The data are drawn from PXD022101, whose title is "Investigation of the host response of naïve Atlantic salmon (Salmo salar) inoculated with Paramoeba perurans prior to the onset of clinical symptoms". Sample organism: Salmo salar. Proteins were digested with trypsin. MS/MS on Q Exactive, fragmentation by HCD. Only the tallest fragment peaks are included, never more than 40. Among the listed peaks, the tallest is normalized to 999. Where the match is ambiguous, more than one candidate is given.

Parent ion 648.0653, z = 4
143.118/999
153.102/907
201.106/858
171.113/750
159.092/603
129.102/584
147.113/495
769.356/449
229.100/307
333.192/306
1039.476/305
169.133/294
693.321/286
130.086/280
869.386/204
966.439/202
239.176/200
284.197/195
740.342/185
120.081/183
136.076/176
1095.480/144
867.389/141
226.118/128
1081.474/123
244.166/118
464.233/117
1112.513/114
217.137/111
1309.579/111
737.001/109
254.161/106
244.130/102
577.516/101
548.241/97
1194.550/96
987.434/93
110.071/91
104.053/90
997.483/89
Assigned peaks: 147.113 (y1 +K) | 333.192 (y2 +W) | 464.233 (y3 +M) | 740.342 (y5 +FE) | 869.386 (y6 +E) | 997.483 (y7 +K) | 1112.513 (y8 +D) | 1039.476 (y16²⁺) | 693.321 (y16³⁺) | 737.001 (y17³⁺ +M) | 769.356 (y18³⁺ +P) | 171.113 (b2 +GL) | 284.197 (b3 +L) | 129.102 (y1-H2O) | 130.086 (y1-NH3) | 1095.480 (y8-NH3) | 548.241 (y8-NH3²⁺) | 1194.550 (y9-NH3) | 153.102 (b2-H2O) | 143.118 (a2) | 201.106 (int. PM-CO) | 229.100 (int. PM) | 244.130 (int. DK) | 254.161 (int. PR) | 104.053 (M immonium) | 120.081 (F immonium) | 159.092 (W immonium)
Sequences that fit:
1. GLLPMPRPEEEEVDKEFEMWK 99%
Calculated mass: 2588.2291 Da | Error: +1.2 ppm | Explained intensity: 83% | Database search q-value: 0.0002 | Protein: Cystein proteinase inhibitor protein salarin (salarin, Q70SU8) | Order not shown by the fragments: G1-L2, P6-V13, F17-E18